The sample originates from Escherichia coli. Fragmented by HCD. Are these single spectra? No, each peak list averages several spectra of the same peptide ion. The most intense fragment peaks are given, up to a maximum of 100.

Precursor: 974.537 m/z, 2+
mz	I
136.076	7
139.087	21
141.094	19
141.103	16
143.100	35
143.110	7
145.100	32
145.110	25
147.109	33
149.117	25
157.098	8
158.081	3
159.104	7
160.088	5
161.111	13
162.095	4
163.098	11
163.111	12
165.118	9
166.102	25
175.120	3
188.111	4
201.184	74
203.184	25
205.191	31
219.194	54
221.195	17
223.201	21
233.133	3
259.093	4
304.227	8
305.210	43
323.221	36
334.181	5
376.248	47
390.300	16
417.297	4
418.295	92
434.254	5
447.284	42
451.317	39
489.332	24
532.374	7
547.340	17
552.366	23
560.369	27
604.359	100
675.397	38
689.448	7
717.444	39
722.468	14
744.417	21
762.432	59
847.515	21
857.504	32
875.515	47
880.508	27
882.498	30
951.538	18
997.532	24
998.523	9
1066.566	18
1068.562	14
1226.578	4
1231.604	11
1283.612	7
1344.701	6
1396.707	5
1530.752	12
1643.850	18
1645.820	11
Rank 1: [+304.2054]-IADIYAN[+0.9840]C[+57.0215]GITK[+304.2054], probability 99%
Mods: an iTRAQ 8-plex tag on the N-terminus, deamidation on N7, carbamidomethylation on C8 and an iTRAQ 8-plex tag on K12 | Elemental formula: C72[13C]14H142N20[15N]2O26S | Theoretical neutral mass: 1947.0597 Da | Share of listed intensity explained: 37% | Protein match: Phosphopentomutase (deoB, P0A6K6)
Fragment matches: b3 at 604.359 | b1 at 418.295 | tag ion at 305.210 | y1 at 451.317 | b4 at 717.444 | y5 at 882.498 | b5 at 880.508 | y6 at 997.532 | b2 at 489.332 | y2 at 552.366 | b6 at 951.538 | b7 at 1066.566 | a1 at 390.300 | y7 at 1068.562 | y4 at 722.468 | y11 at 1530.752 | y8 at 1231.604 | y6 13C at 998.523 | b9 at 1283.612 | Imm-Y at 136.076 | a4 at 689.448 | y9 at 1344.701 | b10 at 1396.707 | b8 at 1226.578